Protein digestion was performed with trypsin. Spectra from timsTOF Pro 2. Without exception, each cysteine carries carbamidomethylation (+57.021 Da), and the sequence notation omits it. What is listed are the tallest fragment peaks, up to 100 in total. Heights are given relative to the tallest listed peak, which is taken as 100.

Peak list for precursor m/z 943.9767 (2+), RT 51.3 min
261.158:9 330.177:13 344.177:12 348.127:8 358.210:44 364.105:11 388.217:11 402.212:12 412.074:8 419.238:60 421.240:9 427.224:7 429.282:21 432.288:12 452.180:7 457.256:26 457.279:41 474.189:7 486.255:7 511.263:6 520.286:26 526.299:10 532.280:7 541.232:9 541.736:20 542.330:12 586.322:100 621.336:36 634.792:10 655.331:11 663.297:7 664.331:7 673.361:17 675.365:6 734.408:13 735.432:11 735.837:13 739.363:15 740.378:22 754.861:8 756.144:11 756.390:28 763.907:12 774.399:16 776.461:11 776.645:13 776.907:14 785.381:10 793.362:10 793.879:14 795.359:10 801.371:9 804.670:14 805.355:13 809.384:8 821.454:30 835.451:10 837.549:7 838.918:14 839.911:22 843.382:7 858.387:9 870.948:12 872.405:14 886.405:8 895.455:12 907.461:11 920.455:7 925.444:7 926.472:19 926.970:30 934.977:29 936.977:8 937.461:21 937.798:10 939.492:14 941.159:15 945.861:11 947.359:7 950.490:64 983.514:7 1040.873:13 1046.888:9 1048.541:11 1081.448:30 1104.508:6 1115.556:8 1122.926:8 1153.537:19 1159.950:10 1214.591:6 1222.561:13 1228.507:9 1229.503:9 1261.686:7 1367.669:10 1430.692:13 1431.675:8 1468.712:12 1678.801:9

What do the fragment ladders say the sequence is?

The precursor has m/z 943.9767 and charge 2+, which gives a neutral mass of 1885.939 Da.

Reading from the C-terminal end, the y series starts at water plus a proton (19.018):
y ion 419.238: +400.220 = an unread stretch
y ion 520.286: +101.048 = T
y ion 621.336: +101.050 = T
y ion 734.408: +113.072 = L/I
y ion 821.454: +87.046 = S
y ion 950.490: +129.036 = E
y ion 1214.591: +264.101 = a gap that could be T + Y
Beyond the last y ion, up to the whole peptide (MH+): 672.36 = an unread stretch

b ions read from the N-terminal end; the starting point is a proton (1.007):
b ion 358.210: +357.203 = an unread stretch
b ion 457.279: +99.069 = V
b ion 586.322: +129.043 = E
b ion 673.361: +87.039 = S
b ion 774.399: +101.038 = T
b ion 937.461: +163.062 = Y
b ion 1153.537: +216.076 = a gap that could be D + T, or E + S
b ion 1367.669: +214.132 = a gap that could be L/I + T
b ion 1468.712: +101.043 = T
Gap from the last b ion to MH+ - H2O: 400.22 = an unread stretch

Together the steps give <357.203>VESTYESLTT<400.220>, with each open stretch written as its mass. L stands for leucine or isoleucine, which have the same mass.

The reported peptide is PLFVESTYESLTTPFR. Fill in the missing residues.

The gap of 357.203 is PLF, calculated 357.205.
The gap of 400.220 is PFR, calculated 400.222.
Whole peptide: calculated 1885.946 Da, measured 1885.939.

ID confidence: 99%
Assignments:
- 419.238: y3
- 520.286: y4
- 621.336: y5
- 734.408: y6
- 821.454: y7
- 950.490: y8
- 1214.591: y10
- 1430.692: y12
- 838.918: y14²⁺
- 895.455: y15²⁺
- 358.210: b3
- 457.279: b4
- 586.322: b5
- 673.361: b6
- 774.399: b7
- 937.461: b8
- 1153.537: b10
- 1367.669: b12
- 1468.712: b13
- 402.212: y3-NH3
- 756.390: b7-H2O
- 429.282: a4
- 934.977: precursor-H2O²⁺
- 261.158: LF internal